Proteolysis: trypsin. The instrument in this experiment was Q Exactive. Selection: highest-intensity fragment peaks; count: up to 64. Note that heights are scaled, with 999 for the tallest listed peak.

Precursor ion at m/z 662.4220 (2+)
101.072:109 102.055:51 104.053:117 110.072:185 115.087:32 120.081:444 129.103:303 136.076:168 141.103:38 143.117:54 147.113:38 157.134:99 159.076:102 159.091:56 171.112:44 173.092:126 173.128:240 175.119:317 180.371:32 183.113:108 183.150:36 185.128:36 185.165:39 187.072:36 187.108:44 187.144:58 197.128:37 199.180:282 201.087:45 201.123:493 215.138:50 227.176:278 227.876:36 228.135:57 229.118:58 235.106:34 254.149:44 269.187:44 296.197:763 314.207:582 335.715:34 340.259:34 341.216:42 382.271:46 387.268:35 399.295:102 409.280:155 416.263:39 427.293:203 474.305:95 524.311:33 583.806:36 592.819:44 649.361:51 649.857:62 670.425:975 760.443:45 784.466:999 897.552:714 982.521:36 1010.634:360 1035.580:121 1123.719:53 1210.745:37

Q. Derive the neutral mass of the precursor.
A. A neutral mass of 1322.829 Da follows from (m/z − 1.00728) × 2.

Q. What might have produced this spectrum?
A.
1. LSLLLNPVSLVR (0.99)

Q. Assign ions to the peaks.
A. a_2 (173.128), y_1 (175.119), b_2-H2O (183.113), int VS (187.108), int PV (197.128), int LL-CO (199.180), b_2 (201.123), int LL (227.176), int LN (228.135), b_3-H2O (296.197), b_3 (314.207), y_6 2+ (335.715), int LLL (340.259), int LLN (341.216), y_3 (387.268), a_4 (399.295), b_4-H2O (409.280), b_4 (427.293), y_4 (474.305), y_6 (670.425), y_7 (784.466), y_8 (897.552), y_9 (1010.634), y_10 (1123.719), y_11 (1210.745)

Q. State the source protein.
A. histidine kinase (MXAN_6951, Q1CX07), residues 576 to 587.

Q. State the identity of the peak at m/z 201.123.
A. The signal at m/z 201.123 is annotated b_2: the first 2 residues (LS), charge 1+.

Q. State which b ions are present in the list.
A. b2, b3 and b4.